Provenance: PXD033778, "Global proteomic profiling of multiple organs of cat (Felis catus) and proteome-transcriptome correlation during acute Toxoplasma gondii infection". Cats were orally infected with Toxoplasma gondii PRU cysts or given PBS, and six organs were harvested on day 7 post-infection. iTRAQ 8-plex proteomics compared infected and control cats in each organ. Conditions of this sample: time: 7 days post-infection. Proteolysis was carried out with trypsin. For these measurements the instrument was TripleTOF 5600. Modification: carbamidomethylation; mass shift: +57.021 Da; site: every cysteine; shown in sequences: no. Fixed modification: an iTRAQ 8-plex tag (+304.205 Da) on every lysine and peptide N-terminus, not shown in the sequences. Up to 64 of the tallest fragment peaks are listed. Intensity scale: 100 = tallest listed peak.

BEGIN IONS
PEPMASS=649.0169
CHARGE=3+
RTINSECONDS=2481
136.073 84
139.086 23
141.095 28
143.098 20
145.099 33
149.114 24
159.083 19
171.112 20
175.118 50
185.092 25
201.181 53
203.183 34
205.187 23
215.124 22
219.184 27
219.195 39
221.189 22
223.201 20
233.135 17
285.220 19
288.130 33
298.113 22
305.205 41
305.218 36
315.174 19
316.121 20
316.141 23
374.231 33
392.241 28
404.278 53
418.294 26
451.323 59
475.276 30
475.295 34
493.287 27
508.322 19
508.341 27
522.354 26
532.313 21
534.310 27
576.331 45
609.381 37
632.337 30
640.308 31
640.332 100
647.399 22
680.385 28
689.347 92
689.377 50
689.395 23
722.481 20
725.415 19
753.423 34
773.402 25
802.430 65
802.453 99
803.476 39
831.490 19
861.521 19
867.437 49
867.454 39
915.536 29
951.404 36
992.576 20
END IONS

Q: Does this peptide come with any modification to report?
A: Yes; oxidation on M3.

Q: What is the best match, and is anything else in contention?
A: {"STM[+15.9949]INYLLGLENTR": "99%"}

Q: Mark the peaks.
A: 175.118 [y1 +R], 632.337 [y5], 689.347 [y6 +G], 802.453 [y7 +L], 915.536 [y8 +L], 392.241 [b1 +S], 493.287 [b2 +T], 640.332 [b3 +M[+15.9949]], 753.423 [b4 +I], 867.454 [b5 +N], 475.276 [b2-H2O], 576.331 [b3-CH4SO], 725.415 [a4], 136.073 [Y immonium]

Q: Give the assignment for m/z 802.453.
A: m/z 802.453 is labelled y7, which refers to the last 7 residues (LGLENTR), charge 1+.